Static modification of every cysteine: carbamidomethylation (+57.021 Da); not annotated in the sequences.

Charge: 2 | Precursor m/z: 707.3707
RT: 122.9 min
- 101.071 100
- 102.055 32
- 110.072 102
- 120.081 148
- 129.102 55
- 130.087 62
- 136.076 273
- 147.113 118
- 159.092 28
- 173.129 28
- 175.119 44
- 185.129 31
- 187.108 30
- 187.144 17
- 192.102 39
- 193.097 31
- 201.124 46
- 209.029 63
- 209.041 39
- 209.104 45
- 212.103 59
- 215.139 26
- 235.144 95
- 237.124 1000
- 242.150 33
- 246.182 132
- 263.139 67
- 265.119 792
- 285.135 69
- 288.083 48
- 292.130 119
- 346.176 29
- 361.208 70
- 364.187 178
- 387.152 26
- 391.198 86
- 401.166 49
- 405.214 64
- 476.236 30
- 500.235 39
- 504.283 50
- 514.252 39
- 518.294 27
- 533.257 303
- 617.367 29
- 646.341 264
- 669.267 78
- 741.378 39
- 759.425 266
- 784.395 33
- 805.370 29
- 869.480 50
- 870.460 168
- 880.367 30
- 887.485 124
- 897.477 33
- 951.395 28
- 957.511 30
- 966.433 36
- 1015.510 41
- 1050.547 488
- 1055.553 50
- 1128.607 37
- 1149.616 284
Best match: TYVYQLIGDDVK
Reliability: 99%
Mods: none
Molecular formula: C65H100N14O21
Calculated mass: 1412.7187 Da
Precursor error: +5.7 ppm
From protein: Vacuolar protein sorting-associated protein 29 (VPS29, Q9UBQ0)
Neutral mass: 1412.727 Da
Order not shown by the fragments: T1-Y2
Assignments:
| m/z | ion |
|---|---|
| 237.124 | a2 |
| 265.119 | b2 |
| 1050.547 | y9 |
| 533.257 | y5 |
| 1149.616 | y10 |
| 136.076 | imm(Y) |
| 759.425 | y7 |
| 646.341 | y6 |
| 364.187 | b3 |
| 870.460 | y8-NH3 |
| 246.182 | y2 |
| 887.485 | y8 |
| 292.130 | int(YQ) |
| 147.113 | y1 |
| 101.071 | imm(Q) |
| 235.144 | int(YV-CO) |
| 391.198 | int(VYQ) |
| 361.208 | y3 |
| 263.139 | int(YV) |
| 405.214 | int(YQL) |
| 130.087 | y1-NH3 |
| 129.102 | y1-H2O |
| 869.480 | y8-H2O |
| 504.283 | int(VYQL) |
| 401.166 | int(IGDD) |
| 288.083 | int(GDD) |
| 242.150 | int(QL) |
| 476.236 | y4 |
| 346.176 | b3-H2O |
| 518.294 | int(YQLI) |
| 387.152 | int(GDDV) |

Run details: Source organism: Homo sapiens. Sample conditions: material: stimulated saliva; extract: LysC and trypsin digest; method: nano-LC C18 reversed phase, Q Exactive HF, top12 DDA HCD. MS2 fragmentation method: HCD.